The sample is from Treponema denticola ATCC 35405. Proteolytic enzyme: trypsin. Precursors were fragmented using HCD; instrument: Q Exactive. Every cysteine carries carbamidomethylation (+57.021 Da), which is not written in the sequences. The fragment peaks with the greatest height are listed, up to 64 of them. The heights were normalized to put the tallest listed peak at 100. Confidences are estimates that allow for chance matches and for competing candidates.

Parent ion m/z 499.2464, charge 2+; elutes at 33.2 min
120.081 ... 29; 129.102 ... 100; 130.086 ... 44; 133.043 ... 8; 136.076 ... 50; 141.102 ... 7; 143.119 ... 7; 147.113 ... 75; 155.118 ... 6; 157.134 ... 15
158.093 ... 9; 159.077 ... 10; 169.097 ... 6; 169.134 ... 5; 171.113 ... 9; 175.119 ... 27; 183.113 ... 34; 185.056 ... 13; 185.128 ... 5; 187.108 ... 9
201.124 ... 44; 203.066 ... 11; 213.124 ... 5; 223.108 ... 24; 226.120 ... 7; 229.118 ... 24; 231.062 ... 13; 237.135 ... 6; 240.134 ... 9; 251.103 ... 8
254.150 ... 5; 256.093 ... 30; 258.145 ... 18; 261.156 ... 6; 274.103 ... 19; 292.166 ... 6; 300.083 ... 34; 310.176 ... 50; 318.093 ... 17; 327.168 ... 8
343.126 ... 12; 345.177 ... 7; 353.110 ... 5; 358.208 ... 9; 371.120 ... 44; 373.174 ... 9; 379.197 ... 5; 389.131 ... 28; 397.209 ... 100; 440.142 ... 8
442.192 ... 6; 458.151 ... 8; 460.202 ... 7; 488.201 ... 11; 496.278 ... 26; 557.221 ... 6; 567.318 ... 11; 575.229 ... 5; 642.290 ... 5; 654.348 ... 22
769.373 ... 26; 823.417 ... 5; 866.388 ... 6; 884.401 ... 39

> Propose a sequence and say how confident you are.
- IDDSAVSYK (0.99)

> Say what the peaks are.
129.102  y1-H2O
130.086  y1-NH3
136.076  immonium Y
143.119  AV-CO internal
147.113  y1
159.077  SA internal
169.097  VS-H2O internal
171.113  AV internal
185.056  DS-H2O internal
187.108  VS internal
201.124  a2
203.066  DS internal
223.108  SY-CO internal
229.118  b2
231.062  DD internal
240.134  SAV-H2O internal
251.103  SY internal
256.093  DSA-H2O internal
258.145  SAV internal
274.103  DSA internal
292.166  y2-H2O
300.083  DDS-H2O internal
310.176  y2
318.093  DDS internal
345.177  SAVS internal
373.174  DSAV internal
379.197  y3-H2O
389.131  DDSA internal
397.209  y3
496.278  y4
567.318  y5
654.348  y6
769.373  y7
866.388  y8-H2O
884.401  y8

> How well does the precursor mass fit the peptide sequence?
From the calculated m/z, 499.2455, an error of +1.9 ppm follows.

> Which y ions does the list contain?
y1, y2, y3, y4, y5, y6, y7 and y8.